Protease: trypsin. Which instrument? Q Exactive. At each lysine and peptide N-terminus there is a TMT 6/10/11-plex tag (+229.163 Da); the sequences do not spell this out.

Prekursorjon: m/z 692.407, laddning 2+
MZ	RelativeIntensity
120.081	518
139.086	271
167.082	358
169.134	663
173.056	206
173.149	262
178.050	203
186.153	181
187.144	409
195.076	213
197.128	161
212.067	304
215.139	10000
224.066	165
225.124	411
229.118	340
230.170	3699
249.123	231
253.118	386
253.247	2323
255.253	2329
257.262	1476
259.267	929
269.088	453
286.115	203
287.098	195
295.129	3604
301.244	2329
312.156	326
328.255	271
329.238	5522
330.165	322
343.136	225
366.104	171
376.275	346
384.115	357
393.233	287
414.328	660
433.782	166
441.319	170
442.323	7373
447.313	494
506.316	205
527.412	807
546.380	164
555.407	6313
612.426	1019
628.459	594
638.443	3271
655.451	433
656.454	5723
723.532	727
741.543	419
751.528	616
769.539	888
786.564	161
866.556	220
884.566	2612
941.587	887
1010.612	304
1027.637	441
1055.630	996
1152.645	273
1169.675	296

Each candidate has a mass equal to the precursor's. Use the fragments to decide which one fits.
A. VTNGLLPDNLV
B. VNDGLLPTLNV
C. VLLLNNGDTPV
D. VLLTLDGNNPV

Candidate D: VLLTLDGNNPV. b and y ions matched in the spectrum: 1 for A, 1 for B, 5 for C and 10 for D.

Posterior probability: 0.99
Annotated peaks: y2 at 215.139, b1 at 329.238, b2 at 442.323, b3 at 555.407, b4 at 656.454, b5 at 769.539, b6 at 884.566, b7 at 941.587, b8 at 1055.630, b9 at 1169.675, y2-H2O at 197.128, y3-NH3 at 312.156, b4-H2O at 638.443, b5-H2O at 751.528, b6-H2O at 866.556, b9-NH3 at 1152.645, a1 at 301.244, a2 at 414.328, a3 at 527.412, a4 at 628.459, a5 at 741.543, a8 at 1027.637, internal DG at 173.056, internal LD at 229.118, internal GNN at 286.115, internal DGN at 287.098, internal TLD at 330.165, whole tag at 230.170